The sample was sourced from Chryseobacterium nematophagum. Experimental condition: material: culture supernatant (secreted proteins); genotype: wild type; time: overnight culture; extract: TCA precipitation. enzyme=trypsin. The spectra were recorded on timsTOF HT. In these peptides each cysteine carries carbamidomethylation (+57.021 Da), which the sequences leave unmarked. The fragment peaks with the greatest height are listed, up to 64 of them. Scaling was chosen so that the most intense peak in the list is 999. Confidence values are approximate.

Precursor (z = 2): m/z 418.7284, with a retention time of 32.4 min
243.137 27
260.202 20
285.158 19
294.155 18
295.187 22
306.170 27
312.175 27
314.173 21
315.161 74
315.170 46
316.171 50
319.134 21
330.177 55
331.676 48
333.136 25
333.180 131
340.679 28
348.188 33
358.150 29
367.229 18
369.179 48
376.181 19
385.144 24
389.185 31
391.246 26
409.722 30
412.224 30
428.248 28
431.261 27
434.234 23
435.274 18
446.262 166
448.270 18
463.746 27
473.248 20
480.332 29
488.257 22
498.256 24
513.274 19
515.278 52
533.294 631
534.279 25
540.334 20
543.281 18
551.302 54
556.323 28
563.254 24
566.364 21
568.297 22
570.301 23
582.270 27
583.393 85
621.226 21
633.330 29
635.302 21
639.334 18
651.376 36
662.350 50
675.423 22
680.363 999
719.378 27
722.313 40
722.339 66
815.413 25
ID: GVFSLQ[+0.9840]GK
Chance of being right: 98%
PTMs: deamidation on Q6; Formula: C38H61N9O12; Matched intensity: 58%; Bonds covered: 5 of 7; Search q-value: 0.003; From protein: Aerolysin family beta-barrel pore-forming toxin (D1632_08630, A0A3M7LCF7); Position in protein: 105-112; Taxon: Chryseobacterium nematophagum
Explained peaks:
243.137 27 n/a
260.202 20 n/a
285.158 19 n/a
294.155 18 n/a
295.187 22 n/a
306.170 27 n/a
312.175 27 n/a
314.173 21 n/a
315.161 74 n/a
315.170 46 n/a
316.171 50 n/a
319.134 21 n/a
330.177 55 n/a
331.676 48 y6-H2O²⁺
333.136 25 n/a
333.180 131 y3
340.679 28 y6²⁺
348.188 33 n/a
358.150 29 n/a
367.229 18 n/a
369.179 48 n/a
376.181 19 n/a
385.144 24 n/a
389.185 31 n/a
391.246 26 n/a
409.722 30 prec-H2O²⁺
412.224 30 n/a
428.248 28 y4-H2O
431.261 27 n/a
434.234 23 n/a
435.274 18 n/a
446.262 166 y4
448.270 18 n/a
463.746 27 n/a
473.248 20 n/a
480.332 29 n/a
488.257 22 n/a
498.256 24 n/a
513.274 19 n/a
515.278 52 y5-H2O
533.294 631 y5
534.279 25 n/a
540.334 20 n/a
543.281 18 n/a
551.302 54 n/a
556.323 28 n/a
563.254 24 n/a
566.364 21 n/a
568.297 22 n/a
570.301 23 n/a
582.270 27 n/a
583.393 85 n/a
621.226 21 n/a
633.330 29 b6
635.302 21 n/a
639.334 18 n/a
651.376 36 n/a
662.350 50 y6-H2O
675.423 22 n/a
680.363 999 y6
719.378 27 n/a
722.313 40 n/a
722.339 66 n/a
815.413 25 n/a